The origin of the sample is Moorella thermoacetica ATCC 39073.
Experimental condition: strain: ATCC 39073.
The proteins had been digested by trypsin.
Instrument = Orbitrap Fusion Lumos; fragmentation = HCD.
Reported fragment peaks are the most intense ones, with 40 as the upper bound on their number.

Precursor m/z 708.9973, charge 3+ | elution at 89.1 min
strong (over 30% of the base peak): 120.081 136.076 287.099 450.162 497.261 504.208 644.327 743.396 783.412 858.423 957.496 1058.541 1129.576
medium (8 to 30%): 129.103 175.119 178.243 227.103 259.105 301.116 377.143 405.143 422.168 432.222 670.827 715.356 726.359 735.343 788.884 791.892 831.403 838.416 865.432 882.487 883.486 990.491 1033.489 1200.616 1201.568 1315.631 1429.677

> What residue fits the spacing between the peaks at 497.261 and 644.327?
With a residue mass of 147.068, phenylalanine (F) matches the gap of 147.066.

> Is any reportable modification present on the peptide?
Nope.

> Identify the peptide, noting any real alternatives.
DGNYVFNDAATVDVFGHQR, almost certain

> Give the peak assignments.
- 175.119: y1
- 497.261: y4
- 644.327: y5
- 743.396: y6
- 858.423: y7
- 957.496: y8
- 1058.541: y9
- 1129.576: y10
- 1200.616: y11
- 1315.631: y12
- 1429.677: y13
- 788.884: y14^2+
- 838.416: y15^2+
- 287.099: b3
- 450.162: b4
- 259.105: a3
- 422.168: a4
- 301.116: internal-NDA
- 377.143: internal-FND
- 120.081: immonium F
- 136.076: immonium Y

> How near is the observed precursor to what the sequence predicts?
The theoretical value, m/z 708.9960, yields a relative error of +1.9 ppm.

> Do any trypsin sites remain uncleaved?
There are none.